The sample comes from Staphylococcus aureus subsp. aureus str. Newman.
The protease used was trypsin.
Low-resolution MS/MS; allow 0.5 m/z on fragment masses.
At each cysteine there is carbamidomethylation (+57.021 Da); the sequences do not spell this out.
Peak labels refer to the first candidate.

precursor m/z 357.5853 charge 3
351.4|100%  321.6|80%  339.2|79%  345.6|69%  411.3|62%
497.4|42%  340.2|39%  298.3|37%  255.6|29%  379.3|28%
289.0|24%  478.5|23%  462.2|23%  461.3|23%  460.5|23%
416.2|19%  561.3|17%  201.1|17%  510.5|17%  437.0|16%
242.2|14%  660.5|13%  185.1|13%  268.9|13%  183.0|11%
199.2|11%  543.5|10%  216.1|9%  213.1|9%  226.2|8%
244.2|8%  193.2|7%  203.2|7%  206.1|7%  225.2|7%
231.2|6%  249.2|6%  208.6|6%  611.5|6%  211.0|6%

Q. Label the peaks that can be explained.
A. y1 = 185.1 | y2 = 298.3 | y3 = 411.3 | y3 2+ = 206.1 | y4 = 510.5 | y5 = 611.5 | b4 = 460.5 | b5 = 561.3 | b6 = 660.5

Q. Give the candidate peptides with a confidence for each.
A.
1. K(+8)LPLTVLLR(+10) - 0.99

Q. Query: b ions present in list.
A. b4, b5 and b6.

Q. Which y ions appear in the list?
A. y1, y2, y3, y4 and y5.